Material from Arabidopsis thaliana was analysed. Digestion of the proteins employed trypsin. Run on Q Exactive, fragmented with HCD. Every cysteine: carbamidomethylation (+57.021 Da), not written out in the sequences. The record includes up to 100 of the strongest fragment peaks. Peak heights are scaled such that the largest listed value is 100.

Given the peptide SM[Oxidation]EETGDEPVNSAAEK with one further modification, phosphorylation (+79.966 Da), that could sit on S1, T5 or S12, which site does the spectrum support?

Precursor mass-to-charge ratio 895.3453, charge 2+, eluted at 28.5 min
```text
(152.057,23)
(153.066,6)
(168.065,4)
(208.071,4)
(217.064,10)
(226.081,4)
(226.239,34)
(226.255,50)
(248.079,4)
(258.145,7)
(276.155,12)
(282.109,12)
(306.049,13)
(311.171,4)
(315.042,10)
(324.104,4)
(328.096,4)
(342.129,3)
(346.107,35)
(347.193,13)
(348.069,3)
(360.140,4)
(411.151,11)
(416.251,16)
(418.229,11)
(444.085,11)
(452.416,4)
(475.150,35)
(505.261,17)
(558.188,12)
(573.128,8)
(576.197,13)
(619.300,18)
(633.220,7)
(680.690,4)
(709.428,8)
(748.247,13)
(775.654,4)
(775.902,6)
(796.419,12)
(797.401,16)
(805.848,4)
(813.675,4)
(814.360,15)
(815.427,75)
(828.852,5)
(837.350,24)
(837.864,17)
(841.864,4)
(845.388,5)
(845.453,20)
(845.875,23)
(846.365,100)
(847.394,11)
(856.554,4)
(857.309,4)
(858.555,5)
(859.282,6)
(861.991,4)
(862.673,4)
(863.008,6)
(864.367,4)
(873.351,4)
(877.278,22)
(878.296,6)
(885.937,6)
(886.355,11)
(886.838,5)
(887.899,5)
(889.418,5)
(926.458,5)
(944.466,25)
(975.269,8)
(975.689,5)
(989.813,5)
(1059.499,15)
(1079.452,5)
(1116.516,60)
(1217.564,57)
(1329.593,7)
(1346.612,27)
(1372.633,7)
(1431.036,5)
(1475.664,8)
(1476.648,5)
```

Localization to S1 is in line with b3 at 444.085, y12 at 1217.564 and y13 at 1346.612; localization to T5 is not. Looking at y8 at 815.427, y11 at 1116.516 and y12 at 1217.564, the match is with S1, not with S12. Modified at S1: S[Phospho]M[Oxidation]EETGDEPVNSAAEK.

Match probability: 0.99
Ion assignments: 217.064 [b2-H3PO4], 258.145 [y2-H2O], 276.155 [y2], 311.171 [int. PVN], 315.042 [b2], 342.129 [int. DEP], 346.107 [b3-H3PO4], 347.193 [y3], 360.140 [int. EET], 418.229 [y4], 444.085 [b3], 475.150 [b4-H3PO4], 505.261 [y5], 573.128 [b4], 576.197 [b5-H3PO4], 619.300 [y6], 633.220 [b6-H3PO4], 748.247 [b7-H3PO4], 815.427 [y8], 846.365 [p-H3PO4 2+], 877.278 [b8-H3PO4], 886.838 [p-NH3 2+], 926.458 [y9-H2O], 944.466 [y9], 975.269 [b8], 1059.499 [y10], 1116.516 [y11], 1217.564 [y12], 1329.593 [y13-NH3], 1346.612 [y13], 1475.664 [y14]